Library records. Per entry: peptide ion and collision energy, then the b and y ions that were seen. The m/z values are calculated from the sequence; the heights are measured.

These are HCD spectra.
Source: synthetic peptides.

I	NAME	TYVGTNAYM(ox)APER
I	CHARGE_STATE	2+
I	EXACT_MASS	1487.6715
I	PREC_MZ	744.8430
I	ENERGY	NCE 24
idx & m/z (Th) & Abundance & label \\
1 & 1224.5677 & 30 & y11 \\
2 & 1125.4994 & 76 & y10 \\
3 & 1088.4717 & 2 & b10 \\
4 & 1068.4779 & 16 & y9 \\
5 & 1017.4346 & 2 & b9 \\
6 & 967.4302 & 27 & y8 \\
7 & 870.3992 & 2 & b8 \\
8 & 853.3873 & 26 & y7 \\
9 & 782.3502 & 40 & y6 \\
10 & 707.3359 & 7 & b7 \\
11 & 694.3192 & 5 & y12++ \\
12 & 636.2988 & 3 & b6 \\
13 & 619.2868 & 20 & y5 \\
14 & 612.7875 & 66 & y11++ \\
15 & 563.2533 & 5 & y10++ \\
16 & 534.7426 & 4 & y9++ \\
17 & 522.2559 & 4 & b5 \\
18 & 484.2187 & 3 & y8++ \\
19 & 472.2514 & 19 & y4 \\
20 & 421.2082 & 7 & b4 \\
21 & 401.2143 & 26 & y3 \\
22 & 364.1867 & 23 & b3 \\
23 & 304.1616 & 1 & y2 \\
24 & 265.1183 & 100 & b2 \\
25 & 175.1190 & 4 & y1 \\

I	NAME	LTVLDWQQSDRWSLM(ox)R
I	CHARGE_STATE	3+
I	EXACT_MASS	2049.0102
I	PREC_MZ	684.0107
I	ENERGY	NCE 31
idx & m/z (Th) & Abundance & label \\
1 & 968.9703 & 35 & y15++ \\
2 & 918.4465 & 76 & y14++ \\
3 & 868.9123 & 99 & y13++ \\
4 & 864.4509 & 8 & y6 \\
5 & 812.3702 & 100 & y12++ \\
6 & 754.8568 & 73 & y11++ \\
7 & 708.3497 & 2 & y5 \\
8 & 661.8171 & 14 & y10++ \\
9 & 597.7878 & 9 & y9++ \\
10 & 533.7585 & 2 & y8++ \\
11 & 522.2704 & 2 & y4 \\
12 & 432.7291 & 7 & y6++ \\
13 & 427.2915 & 1 & b4 \\
14 & 322.1544 & 1 & y2 \\
15 & 314.2074 & 8 & b3 \\
16 & 215.1390 & 38 & b2 \\
17 & 175.1190 & 13 & y1 \\

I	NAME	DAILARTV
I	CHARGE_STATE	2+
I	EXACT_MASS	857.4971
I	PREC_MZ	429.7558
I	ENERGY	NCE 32
idx & m/z (Th) & Abundance & label \\
1 & 672.4403 & 24 & y6 \\
2 & 559.3562 & 100 & y5 \\
3 & 446.2722 & 48 & y4 \\
4 & 375.2350 & 4 & y3 \\
5 & 300.1554 & 8 & b3 \\
6 & 219.1339 & 3 & y2 \\
7 & 187.0713 & 16 & b2 \\
8 & 118.0863 & 1 & y1 \\

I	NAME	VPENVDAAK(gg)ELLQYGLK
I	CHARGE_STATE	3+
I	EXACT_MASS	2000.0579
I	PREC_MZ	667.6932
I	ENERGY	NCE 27
idx & m/z (Th) & Abundance & label \\
1 & 1462.7900 & 4 & y12 \\
2 & 1347.7631 & 2 & y11 \\
3 & 1276.7260 & 5 & y10 \\
4 & 1205.6888 & 11 & y9 \\
5 & 1167.5641 & 4 & b10 \\
6 & 1038.5215 & 5 & b9 \\
7 & 963.5510 & 91 & y8 \\
8 & 951.5020 & 67 & y16++ \\
9 & 927.9835 & 4 & b16++ \\
10 & 902.9756 & 28 & y15++ \\
11 & 871.4414 & 5 & b15++ \\
12 & 842.9307 & 4 & b14++ \\
13 & 838.4543 & 18 & y14++ \\
14 & 834.5084 & 82 & y7 \\
15 & 796.3835 & 39 & b8 \\
16 & 781.4329 & 9 & y13++ \\
17 & 761.3990 & 5 & b13++ \\
18 & 731.8986 & 11 & y12++ \\
19 & 725.3464 & 19 & b7 \\
20 & 721.4243 & 100 & y6 \\
21 & 674.3852 & 12 & y11++ \\
22 & 654.3093 & 19 & b6 \\
23 & 640.8277 & 19 & b11++ \\
24 & 638.8666 & 14 & y10++ \\
25 & 608.3402 & 53 & y5 \\
26 & 603.3481 & 46 & y9++ \\
27 & 584.2856 & 16 & b10++ \\
28 & 539.2824 & 16 & b5 \\
29 & 519.7643 & 12 & b9++ \\
30 & 480.2816 & 37 & y4 \\
31 & 440.2140 & 21 & b4 \\
32 & 417.7578 & 4 & y7++ \\
33 & 326.1711 & 5 & b3 \\
34 & 317.2183 & 21 & y3 \\
35 & 260.1969 & 5 & y2 \\
36 & 197.1284 & 12 & b2 \\
37 & 147.1128 & 18 & y1 \\

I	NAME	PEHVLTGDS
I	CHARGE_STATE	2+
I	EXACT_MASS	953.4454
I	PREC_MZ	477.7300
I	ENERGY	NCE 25
idx & m/z (Th) & Abundance & label \\
1 & 849.4101 & 55 & b8 \\
2 & 734.3832 & 27 & b7 \\
3 & 677.3617 & 27 & b6 \\
4 & 576.3140 & 46 & b5 \\
5 & 463.2299 & 38 & b4 \\
6 & 425.2087 & 100 & b8++ \\
7 & 379.1460 & 28 & y4 \\
8 & 364.1616 & 22 & b3 \\
9 & 339.1845 & 12 & b6++ \\
10 & 278.0983 & 10 & y3 \\
11 & 221.0768 & 31 & y2 \\
12 & 106.0499 & 47 & y1 \\

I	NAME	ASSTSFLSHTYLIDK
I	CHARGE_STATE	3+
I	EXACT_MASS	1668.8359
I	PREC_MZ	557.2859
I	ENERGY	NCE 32
idx & m/z (Th) & Abundance & label \\
1 & 1323.6943 & 13 & y11 \\
2 & 1236.6624 & 11 & y10 \\
3 & 1089.5939 & 44 & y9 \\
4 & 976.5098 & 82 & y8 \\
5 & 889.4778 & 35 & y7 \\
6 & 799.9067 & 41 & y14++ \\
7 & 756.3907 & 77 & y13++ \\
8 & 752.4189 & 51 & y6 \\
9 & 712.8746 & 51 & y12++ \\
10 & 662.3508 & 91 & y11++ \\
11 & 651.3712 & 30 & y5 \\
12 & 618.8348 & 60 & y10++ \\
13 & 545.3006 & 52 & y9++ \\
14 & 488.7585 & 24 & y8++ \\
15 & 488.3079 & 19 & y4 \\
16 & 445.2425 & 21 & y7++ \\
17 & 375.2238 & 36 & y3 \\
18 & 262.1397 & 100 & y2 \\
19 & 159.0764 & 86 & b2 \\
20 & 147.1128 & 64 & y1 \\

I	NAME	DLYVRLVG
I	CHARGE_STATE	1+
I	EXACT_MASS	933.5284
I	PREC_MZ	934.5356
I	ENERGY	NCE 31
idx & m/z (Th) & Abundance & label \\
1 & 859.5036 & 8 & b7 \\
2 & 819.5087 & 100 & y7 \\
3 & 760.4352 & 11 & b6 \\
4 & 706.4246 & 6 & y6 \\
5 & 647.3511 & 26 & b5 \\
6 & 491.2500 & 11 & b4 \\
7 & 444.2929 & 6 & y4 \\
8 & 392.1816 & 35 & b3 \\
9 & 229.1183 & 14 & b2 \\

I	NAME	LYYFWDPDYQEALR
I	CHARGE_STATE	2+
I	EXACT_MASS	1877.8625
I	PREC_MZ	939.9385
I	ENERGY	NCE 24
idx & m/z (Th) & Abundance & label \\
1 & 1602.7223 & 10 & y12 \\
2 & 1439.6591 & 26 & y11 \\
3 & 1391.5942 & 1 & b10 \\
4 & 1292.5906 & 55 & y10 \\
5 & 1106.5112 & 58 & y9 \\
6 & 991.4843 & 100 & y8 \\
7 & 894.4316 & 3 & y7 \\
8 & 888.3926 & 14 & b6 \\
9 & 883.3965 & 1 & y13++ \\
10 & 801.8648 & 8 & y12++ \\
11 & 779.4046 & 8 & y6 \\
12 & 773.3657 & 9 & b5 \\
13 & 720.3331 & 5 & y11++ \\
14 & 646.7990 & 7 & y10++ \\
15 & 616.3413 & 3 & y5 \\
16 & 587.2864 & 11 & b4 \\
17 & 553.7593 & 1 & y9++ \\
18 & 496.2458 & 3 & y8++ \\
19 & 488.2827 & 3 & y4 \\
20 & 440.2180 & 42 & b3 \\
21 & 359.2401 & 4 & y3 \\
22 & 288.2030 & 4 & y2 \\
23 & 277.1547 & 37 & b2 \\
24 & 175.1190 & 4 & y1 \\

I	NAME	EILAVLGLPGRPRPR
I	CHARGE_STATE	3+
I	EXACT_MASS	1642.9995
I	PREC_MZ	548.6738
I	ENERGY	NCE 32
idx & m/z (Th) & Abundance & label \\
1 & 757.9857 & 2 & y14++ \\
2 & 701.4437 & 100 & y13++ \\
3 & 681.4267 & 1 & y5 \\
4 & 644.9017 & 95 & y12++ \\
5 & 609.3831 & 67 & y11++ \\
6 & 560.3478 & 47 & b11++ \\
7 & 559.8489 & 81 & y10++ \\
8 & 526.3235 & 3 & b5 \\
9 & 525.3256 & 3 & y4 \\
10 & 503.3069 & 57 & y9++ \\
11 & 474.7961 & 4 & y8++ \\
12 & 427.2551 & 7 & b4 \\
13 & 418.2541 & 7 & y7++ \\
14 & 356.2180 & 9 & b3 \\
15 & 272.1717 & 3 & y2 \\
16 & 243.1339 & 31 & b2 \\
17 & 175.1190 & 2 & y1 \\

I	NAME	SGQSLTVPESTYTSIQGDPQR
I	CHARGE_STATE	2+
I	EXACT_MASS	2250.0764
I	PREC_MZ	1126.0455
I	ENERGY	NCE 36
idx & m/z (Th) & Abundance & label \\
1 & 1778.8556 & 2 & y16 \\
2 & 1677.8079 & 3 & y15 \\
3 & 1578.7395 & 34 & y14 \\
4 & 1481.6866 & 1 & y13 \\
5 & 1352.6440 & 4 & y12 \\
6 & 1265.6121 & 2 & y11 \\
7 & 1164.5643 & 2 & y10 \\
8 & 1001.5010 & 3 & y9 \\
9 & 900.4534 & 3 & y8 \\
10 & 813.4213 & 2 & y7 \\
11 & 700.3373 & 3 & y6 \\
12 & 574.2831 & 2 & b6 \\
13 & 572.2787 & 2 & y5 \\
14 & 515.2573 & 1 & y4 \\
15 & 473.2354 & 2 & b5 \\
16 & 400.2303 & 100 & y3 \\
17 & 360.1514 & 7 & b4 \\
18 & 303.1775 & 1 & y2 \\
19 & 273.1194 & 13 & b3 \\
20 & 175.1190 & 11 & y1 \\
21 & 145.0608 & 4 & b2 \\

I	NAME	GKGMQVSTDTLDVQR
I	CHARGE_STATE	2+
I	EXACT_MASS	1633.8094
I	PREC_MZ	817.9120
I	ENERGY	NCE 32
idx & m/z (Th) & Abundance & label \\
1 & 1449.7002 & 22 & y13 \\
2 & 1392.6787 & 7 & y12 \\
3 & 1332.6464 & 2 & b13 \\
4 & 1261.6383 & 28 & y11 \\
5 & 1233.5780 & 7 & b12 \\
6 & 1133.5797 & 53 & y10 \\
7 & 1118.5510 & 2 & b11 \\
8 & 1034.5112 & 100 & y9 \\
9 & 947.4792 & 25 & y8 \\
10 & 904.4193 & 6 & b9 \\
11 & 846.4316 & 15 & y7 \\
12 & 789.3923 & 9 & b8 \\
13 & 731.4046 & 28 & y6 \\
14 & 688.3447 & 5 & b7 \\
15 & 630.3569 & 5 & y5 \\
16 & 601.3126 & 21 & b6 \\
17 & 517.2729 & 9 & y4 \\
18 & 503.2371 & 2 & b10++ \\
19 & 502.2442 & 9 & b5 \\
20 & 402.2459 & 34 & y3 \\
21 & 374.1856 & 9 & b4 \\
22 & 303.1775 & 7 & y2 \\
23 & 243.1452 & 6 & b3 \\
24 & 186.1237 & 19 & b2 \\
25 & 175.1190 & 12 & y1 \\

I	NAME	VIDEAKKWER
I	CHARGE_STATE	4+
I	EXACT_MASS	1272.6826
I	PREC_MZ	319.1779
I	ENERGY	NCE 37
idx & m/z (Th) & Abundance & label \\
1 & 946.5105 & 1 & y7 \\
2 & 817.4679 & 24 & y6 \\
3 & 746.4308 & 28 & y5 \\
4 & 618.3358 & 100 & y4 \\
5 & 531.2723 & 6 & y8++ \\
6 & 490.2408 & 76 & y3 \\
7 & 473.7589 & 2 & y7++ \\
8 & 409.2376 & 8 & y6++ \\
9 & 373.7190 & 9 & y5++ \\
10 & 309.6715 & 3 & y4++ \\
11 & 304.1616 & 20 & y2 \\
12 & 175.1190 & 50 & y1 \\